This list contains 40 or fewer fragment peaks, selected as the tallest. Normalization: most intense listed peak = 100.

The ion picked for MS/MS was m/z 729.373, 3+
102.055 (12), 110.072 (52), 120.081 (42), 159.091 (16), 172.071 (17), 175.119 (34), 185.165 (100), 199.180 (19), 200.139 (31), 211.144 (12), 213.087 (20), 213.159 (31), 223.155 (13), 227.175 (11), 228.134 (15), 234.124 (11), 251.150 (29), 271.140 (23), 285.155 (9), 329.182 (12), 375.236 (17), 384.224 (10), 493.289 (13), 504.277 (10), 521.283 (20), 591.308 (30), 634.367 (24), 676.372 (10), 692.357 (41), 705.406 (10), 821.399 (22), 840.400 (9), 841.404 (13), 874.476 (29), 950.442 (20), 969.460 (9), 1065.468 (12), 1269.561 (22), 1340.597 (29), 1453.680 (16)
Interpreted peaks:
mz,ion
102.06,imm E
110.07,imm H
120.08,imm F
172.07,internal GN
175.12,y1
185.17,a2
213.16,b2
223.16,internal LH-CO
251.15,internal LH
271.14,internal GNV
285.16,internal LGN
375.24,y3
384.22,b4
504.28,y4
591.31,y5
692.36,y6
821.40,y7
950.44,y8
1065.47,y9
1269.56,y11
1340.60,y12
1453.68,y13
Best match: VLGNVLHLAGFDEETSETVR
ID confidence: 0.99
Formula: C95H152N26O33
Explained intensity: 68%
Backbone bonds with an ion: 13 of 19
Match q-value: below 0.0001
Protein's organism: Bordetella bronchiseptica

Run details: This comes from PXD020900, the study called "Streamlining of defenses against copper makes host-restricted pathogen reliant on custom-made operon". organism=Bordetella bronchiseptica. Recorded for this sample: material: cells; medium: Stainer-Scholte medium. Digestion was done with trypsin. Spectra from Q Exactive.